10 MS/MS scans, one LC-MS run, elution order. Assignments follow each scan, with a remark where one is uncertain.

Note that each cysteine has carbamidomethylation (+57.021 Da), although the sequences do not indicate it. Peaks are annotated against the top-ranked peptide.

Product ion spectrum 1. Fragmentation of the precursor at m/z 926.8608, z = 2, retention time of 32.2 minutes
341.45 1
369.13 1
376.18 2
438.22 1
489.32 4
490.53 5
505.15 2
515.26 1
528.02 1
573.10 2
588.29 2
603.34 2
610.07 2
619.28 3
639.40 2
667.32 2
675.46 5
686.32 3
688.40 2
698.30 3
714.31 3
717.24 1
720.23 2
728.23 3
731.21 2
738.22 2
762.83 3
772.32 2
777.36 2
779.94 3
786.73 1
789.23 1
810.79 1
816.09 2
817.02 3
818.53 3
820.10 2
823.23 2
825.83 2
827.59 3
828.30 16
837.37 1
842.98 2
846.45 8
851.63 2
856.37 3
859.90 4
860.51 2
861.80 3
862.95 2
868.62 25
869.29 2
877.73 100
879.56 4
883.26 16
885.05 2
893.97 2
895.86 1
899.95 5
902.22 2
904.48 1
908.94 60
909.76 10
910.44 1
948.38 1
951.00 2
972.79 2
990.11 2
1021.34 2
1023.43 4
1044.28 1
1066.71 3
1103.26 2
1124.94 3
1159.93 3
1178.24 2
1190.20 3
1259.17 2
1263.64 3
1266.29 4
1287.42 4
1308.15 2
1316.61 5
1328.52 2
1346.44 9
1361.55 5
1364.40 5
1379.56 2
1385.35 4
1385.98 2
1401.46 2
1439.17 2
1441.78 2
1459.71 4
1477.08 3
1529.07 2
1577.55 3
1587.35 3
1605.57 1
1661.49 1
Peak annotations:
y3+ +QTK	376.18
y4+ +I	489.32
y5+ +V	588.29
y6+ +S	675.46
y15++	825.83
b13+	1364.40
b7-H2O+	714.31
b13-H3PO4+	1266.29
b13-H2O+	1346.44
b14-H3PO4+	1379.56
a10+	1021.34
a15+	1577.55
p-H3PO4++	877.73
Ranking:
#1 DSGTM[Oxidation]GS[Phospho]DSDESVIQTK (tentative, 55%)
#2 DSGTM[Oxidation]GSDS[Phospho]DESVIQTK (speculative, 30%)
#3 DSGT[Phospho]M[Oxidation]GSDSDESVIQTK (speculative, 10%)
The peaks do not settle the modification site.

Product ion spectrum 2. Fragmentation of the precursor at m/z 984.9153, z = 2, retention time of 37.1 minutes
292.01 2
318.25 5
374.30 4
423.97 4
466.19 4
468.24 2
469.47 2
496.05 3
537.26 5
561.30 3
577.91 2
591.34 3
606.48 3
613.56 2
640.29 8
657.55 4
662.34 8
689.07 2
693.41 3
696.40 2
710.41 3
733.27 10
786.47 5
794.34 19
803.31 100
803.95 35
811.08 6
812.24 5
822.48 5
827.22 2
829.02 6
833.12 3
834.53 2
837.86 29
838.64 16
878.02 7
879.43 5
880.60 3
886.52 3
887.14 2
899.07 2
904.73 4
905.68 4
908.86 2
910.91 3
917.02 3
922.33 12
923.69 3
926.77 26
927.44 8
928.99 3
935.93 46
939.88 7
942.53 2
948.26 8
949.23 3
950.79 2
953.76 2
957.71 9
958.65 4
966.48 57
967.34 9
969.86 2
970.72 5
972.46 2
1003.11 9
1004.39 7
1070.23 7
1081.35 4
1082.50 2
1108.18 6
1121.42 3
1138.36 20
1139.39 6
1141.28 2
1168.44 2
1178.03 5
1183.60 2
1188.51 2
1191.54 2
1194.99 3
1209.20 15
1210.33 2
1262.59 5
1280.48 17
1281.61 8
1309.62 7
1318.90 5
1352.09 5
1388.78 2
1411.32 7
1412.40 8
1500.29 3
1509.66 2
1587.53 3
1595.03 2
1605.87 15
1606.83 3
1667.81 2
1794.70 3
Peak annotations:
y3+ +AQR	374.30
y6+ +STM	693.41
y7+ +E	822.48
y8+ +G	879.43
y9+ +S	966.48
y10+ +D	1081.35
y11+ +G	1138.36
y12+ +A	1209.20
y13+ +A	1280.48
y16+ +PPM	1605.87
b6+	689.07
b10+	1003.11
b18+	1794.70
y9-H2O+	948.26
y11-NH3+	1121.42
y12-H2O+	1191.54
y13-H2O+	1262.59
y16-H2O+	1587.53
y16-H2O++	794.34
y17-H3PO4++	837.86
b6-H3PO4+	591.34
b7-H3PO4+	662.34
b8-H3PO4+	733.27
y16++ or a8+	803.31
y18-H2O++ or y18-NH3++	926.77
p-H3PO4++	935.93
y8+ 13C	880.60
y9+ 13C	967.34
y10+ 13C	1082.50
y11+ 13C	1139.39
y12+ 13C	1210.33
y13+ 13C	1281.61
y16+ 13C	1606.83
Ranking:
#1 VPS[Phospho]PPMAAGDSGESTMAQR (firm, 99%)

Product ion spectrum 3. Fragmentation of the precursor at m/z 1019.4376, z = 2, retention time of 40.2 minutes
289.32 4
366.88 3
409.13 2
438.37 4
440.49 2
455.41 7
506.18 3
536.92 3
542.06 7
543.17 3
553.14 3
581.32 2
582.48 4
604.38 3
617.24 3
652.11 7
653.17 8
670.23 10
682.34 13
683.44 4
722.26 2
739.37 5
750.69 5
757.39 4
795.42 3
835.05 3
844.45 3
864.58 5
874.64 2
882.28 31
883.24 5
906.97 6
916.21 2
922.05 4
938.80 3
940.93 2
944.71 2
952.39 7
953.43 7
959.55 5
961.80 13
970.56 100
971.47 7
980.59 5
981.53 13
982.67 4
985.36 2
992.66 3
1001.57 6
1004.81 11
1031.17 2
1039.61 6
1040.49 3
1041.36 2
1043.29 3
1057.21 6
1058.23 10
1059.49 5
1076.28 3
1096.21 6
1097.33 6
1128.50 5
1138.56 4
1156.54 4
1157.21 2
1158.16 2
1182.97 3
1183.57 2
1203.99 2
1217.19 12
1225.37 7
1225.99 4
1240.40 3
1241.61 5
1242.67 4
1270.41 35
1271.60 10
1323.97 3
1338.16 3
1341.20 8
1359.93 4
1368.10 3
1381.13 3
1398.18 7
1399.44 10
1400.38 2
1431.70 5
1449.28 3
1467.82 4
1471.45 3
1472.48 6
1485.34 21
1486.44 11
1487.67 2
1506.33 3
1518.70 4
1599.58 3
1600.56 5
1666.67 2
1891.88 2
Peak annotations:
y5+	682.34
y7+ +SL	882.28
y8+ +V	981.53
y9+ +D	1096.21
y11+ +SS	1270.41
y12+ +A	1341.20
y14+ +SG	1485.34
b5+	553.14
b11+	1057.21
b15+	1471.45
b16+ +E	1600.56
b6-H3PO4+	542.06
b8-H3PO4+	670.23
b12-H3PO4+	1058.23
b13-H2O+	1225.37
p-H3PO4++	970.56
b6-H3PO4+ 13C	543.17
y5+ 13C	683.44
y7+ 13C	883.24
y8+ 13C	982.67
y11+ 13C	1271.60
y14+ 13C	1486.44
Ranking:
#1 TGS[Phospho]NISGASSDVSLDEQYK (fair, 65%)
#2 T[Phospho]GSNISGASSDVSLDEQYK (speculative, 30%)
The peaks do not settle the modification site.

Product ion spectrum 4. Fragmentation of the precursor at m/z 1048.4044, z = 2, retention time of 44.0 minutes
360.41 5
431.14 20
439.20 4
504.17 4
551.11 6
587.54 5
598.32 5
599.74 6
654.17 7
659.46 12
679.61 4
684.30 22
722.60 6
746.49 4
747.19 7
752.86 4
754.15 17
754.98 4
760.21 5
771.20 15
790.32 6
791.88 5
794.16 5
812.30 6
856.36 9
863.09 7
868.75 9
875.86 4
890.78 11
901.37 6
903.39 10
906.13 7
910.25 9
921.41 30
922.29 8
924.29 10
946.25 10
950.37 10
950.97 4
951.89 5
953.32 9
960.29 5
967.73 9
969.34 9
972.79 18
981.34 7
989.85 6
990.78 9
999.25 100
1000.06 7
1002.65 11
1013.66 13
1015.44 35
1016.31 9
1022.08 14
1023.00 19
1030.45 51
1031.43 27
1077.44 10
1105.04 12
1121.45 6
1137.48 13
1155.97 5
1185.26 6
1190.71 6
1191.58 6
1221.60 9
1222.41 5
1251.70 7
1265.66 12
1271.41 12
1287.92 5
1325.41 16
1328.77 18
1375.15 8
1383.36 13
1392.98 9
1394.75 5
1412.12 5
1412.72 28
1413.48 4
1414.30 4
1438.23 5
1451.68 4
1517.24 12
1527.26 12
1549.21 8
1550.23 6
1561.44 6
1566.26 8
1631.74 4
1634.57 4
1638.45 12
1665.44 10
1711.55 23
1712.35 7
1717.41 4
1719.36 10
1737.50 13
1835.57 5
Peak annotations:
y4+	431.14
y6+ +EV	659.46
y7+ +M	790.32
y8+ +M	921.41
y10+ +SE	1137.48
y12+ +ST	1325.41
y13+ +S	1412.72
y16+ +PSD	1711.55
y16++	856.36
b6+	684.30
b7+ +S	771.20
b14+	1566.26
b15+ +V	1665.44
b17+ +AV	1835.57
y8-H2O+	903.39
y11-NH3+	1221.60
b5-H2O+	551.11
b8-H3PO4+	760.21
b11-H3PO4+	1077.44
b16-H3PO4+	1638.45
b17-H3PO4+	1737.50
p-H3PO4++	999.25
y8+ 13C	922.29
y11-NH3+ 13C	1222.41
y16+ 13C	1712.35
Ranking:
#1 CGS[Phospho]PSDSSTSEMMEVAVNK (firm, 98%)

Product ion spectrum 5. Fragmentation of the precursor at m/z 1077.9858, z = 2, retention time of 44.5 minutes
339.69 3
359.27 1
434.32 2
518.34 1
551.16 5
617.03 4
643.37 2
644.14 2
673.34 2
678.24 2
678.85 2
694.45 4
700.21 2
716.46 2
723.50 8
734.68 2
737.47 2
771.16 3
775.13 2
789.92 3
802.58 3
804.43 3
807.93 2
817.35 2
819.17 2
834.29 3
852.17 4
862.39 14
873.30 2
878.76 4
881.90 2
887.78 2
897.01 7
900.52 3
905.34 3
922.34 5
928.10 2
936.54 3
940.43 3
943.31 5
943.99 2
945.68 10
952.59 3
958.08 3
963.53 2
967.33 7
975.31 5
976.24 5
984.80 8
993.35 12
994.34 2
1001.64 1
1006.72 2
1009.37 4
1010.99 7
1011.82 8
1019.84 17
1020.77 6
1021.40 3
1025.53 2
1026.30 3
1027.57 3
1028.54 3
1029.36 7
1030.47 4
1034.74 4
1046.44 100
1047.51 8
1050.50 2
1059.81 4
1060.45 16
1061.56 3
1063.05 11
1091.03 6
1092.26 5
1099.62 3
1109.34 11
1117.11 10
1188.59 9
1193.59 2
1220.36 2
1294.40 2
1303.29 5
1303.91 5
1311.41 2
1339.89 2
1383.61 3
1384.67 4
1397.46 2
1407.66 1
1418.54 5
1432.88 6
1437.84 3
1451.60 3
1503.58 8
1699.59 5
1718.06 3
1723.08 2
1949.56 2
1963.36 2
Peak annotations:
y4+	551.16
y9+	1046.44
y11+ +AA	1188.59
y14+ +SLD	1503.58
b9+	967.33
b11+ +AA	1109.34
b14+ +PPD	1418.54
y9-H2O+	1028.54
y9-NH3+	1029.36
y10-H2O+	1099.62
b10-H3PO4+	940.43
b10-NH3+	1021.40
b15-H3PO4+	1407.66
y9-NH3+ 13C	1030.47
y9+ 13C	1047.51
Ranking:
#1 NSSS[Phospho]PVSLDAAPPDSVNVYR (tentative, 55%)
#2 NSS[Phospho]SPVSLDAAPPDSVNVYR (speculative, 25%)
#3 NS[Phospho]SSPVSLDAAPPDSVNVYR (speculative, 15%)
The peaks do not settle the modification site.

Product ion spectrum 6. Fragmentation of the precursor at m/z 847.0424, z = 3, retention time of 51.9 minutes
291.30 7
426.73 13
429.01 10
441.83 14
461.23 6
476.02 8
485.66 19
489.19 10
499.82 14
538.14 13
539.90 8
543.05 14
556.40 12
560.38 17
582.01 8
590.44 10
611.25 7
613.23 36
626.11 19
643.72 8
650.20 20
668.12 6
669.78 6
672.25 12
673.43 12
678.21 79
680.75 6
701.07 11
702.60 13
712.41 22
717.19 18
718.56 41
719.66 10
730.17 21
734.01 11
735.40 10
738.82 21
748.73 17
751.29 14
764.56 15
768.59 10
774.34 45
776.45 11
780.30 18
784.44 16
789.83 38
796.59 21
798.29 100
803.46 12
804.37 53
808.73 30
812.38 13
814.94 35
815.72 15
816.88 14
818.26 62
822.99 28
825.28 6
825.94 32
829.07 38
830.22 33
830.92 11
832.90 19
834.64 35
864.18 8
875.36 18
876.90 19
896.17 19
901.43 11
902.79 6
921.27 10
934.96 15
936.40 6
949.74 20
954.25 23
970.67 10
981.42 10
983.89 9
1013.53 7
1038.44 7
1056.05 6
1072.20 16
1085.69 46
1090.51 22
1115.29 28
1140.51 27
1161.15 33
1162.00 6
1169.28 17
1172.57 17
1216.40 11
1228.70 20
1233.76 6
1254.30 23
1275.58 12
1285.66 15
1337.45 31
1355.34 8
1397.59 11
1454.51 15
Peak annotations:
y4+	560.38
y5+ +L	673.43
y6+ +T	774.34
y8+ +PV	970.67
y9+ +D	1085.69
y11+ +TV	1285.66
y11++	643.72
y12++ +D	701.07
y13++ +T	751.29
b5+	556.40
b7+ +S[Phospho]G	780.30
b9+ +EE	1038.44
b11+ +TD	1254.30
b12+ +T	1355.34
b12++	678.21
b13+ +V	1454.51
b19++	1072.20
b5-H2O+	538.14
b14-H2O++	776.45
b16-H3PO4++	834.64
Ranking:
#1 SLPEES[Phospho]GEETDTVDPVTLYSYK (fair, 75%)
#2 S[Phospho]LPEESGEETDTVDPVTLYSYK (speculative, 20%)
The peaks do not settle the modification site.

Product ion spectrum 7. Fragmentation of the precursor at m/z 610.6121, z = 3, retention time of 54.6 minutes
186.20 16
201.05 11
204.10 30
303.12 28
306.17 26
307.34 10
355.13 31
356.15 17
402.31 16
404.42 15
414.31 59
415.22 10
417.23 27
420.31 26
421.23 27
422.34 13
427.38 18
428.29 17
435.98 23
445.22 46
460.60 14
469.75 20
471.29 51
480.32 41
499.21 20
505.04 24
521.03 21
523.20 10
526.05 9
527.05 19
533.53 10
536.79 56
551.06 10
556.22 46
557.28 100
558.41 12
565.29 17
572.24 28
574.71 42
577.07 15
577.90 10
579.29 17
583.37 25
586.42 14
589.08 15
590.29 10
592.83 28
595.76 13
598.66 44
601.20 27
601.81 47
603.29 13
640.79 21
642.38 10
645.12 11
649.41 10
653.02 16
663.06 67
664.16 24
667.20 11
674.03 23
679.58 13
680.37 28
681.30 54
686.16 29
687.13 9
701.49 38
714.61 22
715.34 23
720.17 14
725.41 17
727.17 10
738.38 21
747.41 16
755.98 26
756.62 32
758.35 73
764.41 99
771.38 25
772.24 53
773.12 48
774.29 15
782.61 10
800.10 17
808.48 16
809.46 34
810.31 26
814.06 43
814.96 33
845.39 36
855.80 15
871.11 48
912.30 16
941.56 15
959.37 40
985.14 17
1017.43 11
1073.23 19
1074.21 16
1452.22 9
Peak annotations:
y2+ +GK	204.10
y3+ +V	303.12
y4+ +V	402.31
y6+ +WL	701.49
y7+ +G	758.35
y8+ +S	845.39
y9+ +N	959.37
y9++	480.32
y11++ +MV	595.76
y12++ +D	653.02
b5+	526.05
b7+ +DM	772.24
b8+ +V	871.11
b8++	435.98
b9+ +N	985.14
b10++ +S	536.79
b11++ +G	565.29
b13++ +WL	714.61
b14++ +V	764.41
b15++ +V	814.06
b11-H2O++	556.22
Ranking:
#1 S[Phospho]ATDADMVNSGWLVVGK (tentative, 50%)
#2 SAT[Phospho]DADMVNSGWLVVGK (tentative, 50%)
The peaks do not settle the modification site.

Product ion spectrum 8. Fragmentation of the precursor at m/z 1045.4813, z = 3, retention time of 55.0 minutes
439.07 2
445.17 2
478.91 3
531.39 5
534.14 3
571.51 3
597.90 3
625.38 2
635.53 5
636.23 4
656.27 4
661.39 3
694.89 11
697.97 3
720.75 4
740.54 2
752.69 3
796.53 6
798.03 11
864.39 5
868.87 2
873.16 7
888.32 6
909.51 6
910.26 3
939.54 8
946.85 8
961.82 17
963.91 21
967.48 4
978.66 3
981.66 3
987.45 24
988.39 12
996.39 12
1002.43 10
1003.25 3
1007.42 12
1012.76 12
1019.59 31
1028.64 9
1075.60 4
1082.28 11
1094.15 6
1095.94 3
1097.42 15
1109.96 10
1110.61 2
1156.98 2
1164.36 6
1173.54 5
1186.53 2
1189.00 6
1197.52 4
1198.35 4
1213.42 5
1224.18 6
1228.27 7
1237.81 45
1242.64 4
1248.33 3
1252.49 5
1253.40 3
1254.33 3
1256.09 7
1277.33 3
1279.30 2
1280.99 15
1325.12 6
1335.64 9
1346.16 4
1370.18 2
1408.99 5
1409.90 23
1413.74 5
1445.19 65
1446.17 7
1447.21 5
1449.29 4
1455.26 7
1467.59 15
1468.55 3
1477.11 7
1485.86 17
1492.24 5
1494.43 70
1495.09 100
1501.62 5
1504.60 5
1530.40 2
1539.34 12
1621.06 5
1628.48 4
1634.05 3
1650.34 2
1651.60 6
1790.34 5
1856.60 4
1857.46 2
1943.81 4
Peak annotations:
y4+	445.17
y14+	1467.59
y15++ +K	798.03
y19++	1019.59
y23++	1237.81
b6+	661.39
b10+	1097.42
b17++	946.85
b26++	1409.90
b27++ +A	1445.19
b28++ +V	1495.09
y18-H2O++	961.82
b21-H3PO4++	1095.94
b28-H2O++	1485.86
y24++ or b24++	1280.99
p-H3PO4+++	1012.76
y14+ 13C	1468.55
Ranking:
#1 IEPFSSPPELPDVMKPQDS[Phospho]GGSANEQAVQ (tentative, 50%)
#2 IEPFSSPPELPDVMKPQDSGGS[Phospho]ANEQAVQ (tentative, 45%)
The peaks do not settle the modification site.

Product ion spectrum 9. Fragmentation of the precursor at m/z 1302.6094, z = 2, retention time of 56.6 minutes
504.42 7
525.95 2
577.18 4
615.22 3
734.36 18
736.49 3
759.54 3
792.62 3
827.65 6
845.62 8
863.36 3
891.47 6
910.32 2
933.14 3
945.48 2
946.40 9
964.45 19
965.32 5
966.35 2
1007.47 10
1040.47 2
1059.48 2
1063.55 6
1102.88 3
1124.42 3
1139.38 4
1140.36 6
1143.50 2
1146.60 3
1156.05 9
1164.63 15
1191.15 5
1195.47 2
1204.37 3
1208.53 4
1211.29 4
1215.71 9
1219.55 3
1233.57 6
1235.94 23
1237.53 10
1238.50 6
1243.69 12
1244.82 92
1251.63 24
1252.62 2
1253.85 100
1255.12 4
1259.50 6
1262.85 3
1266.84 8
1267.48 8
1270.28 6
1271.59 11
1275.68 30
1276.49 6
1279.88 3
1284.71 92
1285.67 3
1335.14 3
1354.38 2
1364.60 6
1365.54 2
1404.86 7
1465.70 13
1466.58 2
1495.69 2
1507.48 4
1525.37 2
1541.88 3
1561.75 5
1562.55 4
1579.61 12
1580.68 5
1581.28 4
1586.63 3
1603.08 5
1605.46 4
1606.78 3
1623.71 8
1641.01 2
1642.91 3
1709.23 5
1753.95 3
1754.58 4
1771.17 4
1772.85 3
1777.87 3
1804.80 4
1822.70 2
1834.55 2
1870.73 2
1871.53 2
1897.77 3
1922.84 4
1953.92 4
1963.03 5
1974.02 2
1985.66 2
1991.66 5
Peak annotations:
y4+	504.42
y6+ +TE	734.36
y7+ +E	863.36
y8+ +T	964.45
y9+ +V	1063.55
y10+ +T	1164.63
y11+ +S	1251.63
y12+ +L	1364.60
y13+ +T	1465.70
y14+ +N	1579.61
b11+	1139.38
b18+	1870.73
y5-H2O+	615.22
y8-H2O+	946.40
y10-H2O+	1146.60
y11-H2O+	1233.57
y14-H2O+	1561.75
y16-NH3+	1804.80
y22-H3PO4++	1156.05
b6-H2O+	577.18
b10-H2O+	1007.47
b16-NH3+	1623.71
b18-H3PO4+	1772.85
b19-H2O+	1953.92
p-H3PO4++	1253.85
y8+ 13C	965.32
y11+ 13C	1252.62
y12+ 13C	1365.54
y13+ 13C	1466.58
y14+ 13C	1580.68
b18+ 13C	1871.53
Ranking:
#1 VPS[Phospho]SGSSTLENTLSTVTETETLDR (speculative, 35%)
#2 VPSS[Phospho]GSSTLENTLSTVTETETLDR (speculative, 30%)
#3 VPSSGS[Phospho]STLENTLSTVTETETLDR (speculative, 20%)
#4 VPSSGSS[Phospho]TLENTLSTVTETETLDR (speculative, 10%)
The peaks do not settle the modification site.

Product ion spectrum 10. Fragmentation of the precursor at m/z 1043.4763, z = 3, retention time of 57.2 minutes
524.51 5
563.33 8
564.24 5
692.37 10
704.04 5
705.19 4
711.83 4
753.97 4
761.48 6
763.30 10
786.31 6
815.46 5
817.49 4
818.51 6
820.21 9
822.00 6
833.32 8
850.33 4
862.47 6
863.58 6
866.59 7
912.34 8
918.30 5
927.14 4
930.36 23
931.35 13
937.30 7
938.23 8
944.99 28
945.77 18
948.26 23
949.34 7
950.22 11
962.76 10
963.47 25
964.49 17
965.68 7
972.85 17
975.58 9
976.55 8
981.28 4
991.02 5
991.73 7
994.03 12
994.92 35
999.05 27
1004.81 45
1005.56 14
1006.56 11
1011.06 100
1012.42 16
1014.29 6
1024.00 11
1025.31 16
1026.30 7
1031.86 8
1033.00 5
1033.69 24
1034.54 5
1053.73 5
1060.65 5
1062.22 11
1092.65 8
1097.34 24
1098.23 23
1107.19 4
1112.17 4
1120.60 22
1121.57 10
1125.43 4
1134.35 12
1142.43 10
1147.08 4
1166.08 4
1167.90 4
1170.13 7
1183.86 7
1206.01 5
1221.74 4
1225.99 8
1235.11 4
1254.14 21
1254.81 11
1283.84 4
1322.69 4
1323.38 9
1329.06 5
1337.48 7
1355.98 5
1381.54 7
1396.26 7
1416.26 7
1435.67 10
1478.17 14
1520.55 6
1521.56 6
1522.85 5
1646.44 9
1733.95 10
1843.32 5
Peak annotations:
y4+	563.33
y5+ +E	692.37
y6+ +A	763.30
y7+ +V	862.47
y9+ +EE	1120.60
y11+ +SD	1322.69
y12+ +L	1435.67
y14++ +AE	818.51
y16++ +RP	944.99
y22++	1254.14
y25+++ +SSS[Phospho]	950.22
b8+	918.30
b18++	1004.81
b23++	1283.84
b8-H3PO4+	820.21
b9-H3PO4+	948.26
b11-H3PO4+	1142.43
b22-H3PO4++	1170.13
b20++ or b21-H3PO4++	1134.35
p-H3PO4+++	1011.06
b9-H3PO4+ 13C	949.34
y9+ 13C	1121.57
Ranking:
#1 S[Phospho]LSSS[Phospho]PQAQPPRPAELSDEEVAELFQR (tentative, 45%)
#2 SLS[Phospho]SS[Phospho]PQAQPPRPAELSDEEVAELFQR (speculative, 20%)
#3 SLSS[Phospho]S[Phospho]PQAQPPRPAELSDEEVAELFQR (speculative, 15%)
#4 S[Phospho]LSS[Phospho]SPQAQPPRPAELSDEEVAELFQR (speculative, 5%)
The peaks do not settle the modification site.

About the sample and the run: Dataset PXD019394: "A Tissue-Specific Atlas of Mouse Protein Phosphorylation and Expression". The sample comes from Mus musculus. The sample: run type: fraction series; material: testis; extract: phosphopeptides, SCX-IMAC enrichment; fraction: 3. The digestion used trypsin. Acquisition details: instrument LTQ Orbitrap, fragmentation CID. Fragment masses are of low resolution, good to about 0.5 m/z.